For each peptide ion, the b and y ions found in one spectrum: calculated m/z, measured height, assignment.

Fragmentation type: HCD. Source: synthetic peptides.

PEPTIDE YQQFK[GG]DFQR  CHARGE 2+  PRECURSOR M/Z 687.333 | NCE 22
175.119	14	y(1)
292.129	57	b(2)
303.178	9	y(2)
420.188	30	b(3)
450.246	17	y(3)
541.773	30	y(7) 2+
565.273	33	y(4)
567.256	8	b(4)
605.802	12	y(8) 2+
807.411	27	y(5)
809.394	14	b(5)
924.421	10	b(6)
954.479	49	y(6)
1071.489	6	b(7)
1082.538	100	y(7)
1199.548	8	b(8)

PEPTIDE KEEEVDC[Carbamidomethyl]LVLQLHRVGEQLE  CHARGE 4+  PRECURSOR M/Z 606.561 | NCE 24
148.060	41	y(1)
258.145	1	b(2)
261.145	8	y(2)
365.666	5	b(6) 2+
387.187	1	b(3)
445.682	6	b(7) 2+
502.224	3	b(8) 2+
516.230	13	b(4)
551.758	3	b(9) 2+
565.307	3	y(14) 3+
603.649	2	y(15) 3+
604.823	2	y(10) 2+
615.298	13	b(5)
661.365	33	y(11) 2+
679.014	4	b(17) 3+
679.686	2	y(17) 3+
710.899	61	y(12) 2+
721.700	100	b(18) 3+
722.700	25	y(18) 3+
730.325	14	b(6)
759.395	64	b(19) 3+
767.441	27	y(13) 2+
847.456	11	y(14) 2+
890.356	14	b(7)
904.970	5	y(15) 2+
967.496	2	y(8)
1003.440	6	b(8)
1082.047	2	b(18) 2+

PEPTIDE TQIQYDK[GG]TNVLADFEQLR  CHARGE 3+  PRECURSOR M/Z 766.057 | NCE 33
175.119	14	y(1)
230.114	78	b(2)
288.203	5	y(2)
343.198	12	b(3)
416.262	12	y(3)
471.256	8	b(4)
545.304	12	y(4)
634.320	5	b(5)
692.373	35	y(5)
774.412	3	y(12) 2+
807.400	39	y(6)
878.437	100	y(7)
977.487	6	y(15) 2+
991.521	96	y(8)
1090.589	19	y(9)
1204.632	15	y(10)
1305.680	14	y(11)

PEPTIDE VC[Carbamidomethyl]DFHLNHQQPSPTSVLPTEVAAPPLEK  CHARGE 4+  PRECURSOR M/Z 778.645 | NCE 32
147.113	3	y(1)
260.106	2	b(2)
276.155	3	y(2)
292.176	2	y(5) 2+
375.133	3	b(3)
389.239	1	y(3)
486.292	9	y(4)
488.554	1	b(12) 3+
576.319	20	y(11) 2+
583.345	100	y(5)
632.861	2	y(12) 2+
640.285	12	b(10) 2+
654.382	33	y(6)
659.261	3	b(5)
725.419	38	y(7)
732.328	18	b(12) 2+
772.345	5	b(6)
780.854	1	b(13) 2+
824.488	16	y(8)
831.378	8	b(14) 2+
874.894	20	b(15) 2+
886.388	2	b(7)
924.428	29	b(16) 2+
953.530	9	y(9)
980.970	43	b(17) 2+
1023.447	3	b(8)
1054.578	6	y(10)
1080.021	1	b(19) 2+
1144.542	4	b(20) 2+
1151.631	18	y(11)
1279.564	13	b(10)
1463.648	3	b(12)

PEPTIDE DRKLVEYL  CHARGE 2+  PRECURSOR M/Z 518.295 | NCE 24
132.102	11	y(1)
272.135	2	b(2)
295.165	48	y(2)
306.695	2	b(5) 2+
371.216	9	b(6) 2+
400.230	2	b(3)
424.208	6	y(3)
452.748	100	b(7) 2+
460.782	40	y(7) 2+
513.314	10	b(4)
523.276	2	y(4)
612.383	29	b(5)
741.425	58	b(6)
764.455	2	y(6)
904.489	10	b(7)

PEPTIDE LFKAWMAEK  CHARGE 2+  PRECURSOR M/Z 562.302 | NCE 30
147.113	23	y(1)
261.160	21	b(2)
347.193	18	y(3)
389.255	3	b(3)
432.226	68	y(7) 2+
460.292	14	b(4)
478.233	18	y(4)
505.760	43	y(8) 2+
646.371	2	b(5)
664.312	39	y(5)
735.349	100	y(6)
777.412	2	b(6)
848.449	5	b(7)
863.444	95	y(7)
977.491	5	b(8)
1010.513	17	y(8)

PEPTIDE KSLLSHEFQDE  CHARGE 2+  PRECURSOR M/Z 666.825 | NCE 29
148.060	14	y(1)
216.134	11	b(2)
263.087	34	y(2)
329.218	10	b(3)
333.700	3	b(6) 2+
391.146	22	y(3)
398.222	20	b(7) 2+
442.302	20	b(4)
471.756	26	b(8) 2+
529.334	8	b(5)
535.785	62	b(9) 2+
538.214	11	y(4)
593.299	100	b(10) 2+
666.393	21	b(6)
795.436	37	b(7)
804.316	18	y(6)
891.348	31	y(7)
942.504	41	b(8)
1004.432	14	y(8)
1070.563	20	b(9)
1117.516	16	y(9)
1185.590	6	b(10)
1204.548	28	y(10)

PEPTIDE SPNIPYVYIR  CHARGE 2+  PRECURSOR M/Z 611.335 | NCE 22
175.119	1	y(1)
185.092	4	b(2)
299.135	13	b(3)
405.729	5	y(6) 2+
412.219	44	b(4)
451.266	2	y(3)
567.819	6	y(9) 2+
713.398	2	y(5)
810.451	100	y(6)
923.535	5	y(7)
1037.578	6	y(8)

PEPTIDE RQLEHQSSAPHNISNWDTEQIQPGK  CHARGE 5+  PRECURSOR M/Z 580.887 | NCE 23
147.113	6	y(1)
204.134	7	y(2)
301.187	93	y(3)
332.680	3	b(5) 2+
396.709	7	b(6) 2+
429.246	18	y(4)
440.225	3	b(7) 2+
450.743	7	y(8) 2+
462.560	4	b(12) 3+
500.255	7	b(13) 3+
508.256	3	y(9) 2+
519.260	8	b(9) 2+
529.266	9	b(14) 3+
542.330	33	y(5)
567.280	49	b(15) 3+
629.307	25	b(16) 3+
636.316	6	b(11) 2+
664.353	4	b(5)
667.649	100	b(17) 3+
670.388	47	y(6)
693.337	9	b(12) 2+
701.331	41	b(18) 3+
744.346	12	b(19) 3+
749.879	7	b(13) 2+
787.032	21	b(20) 3+
793.395	6	b(14) 2+
799.431	19	y(7)
850.417	12	b(15) 2+
900.479	22	y(8)
943.456	4	b(16) 2+
1000.970	6	b(17) 2+
1015.505	5	y(9)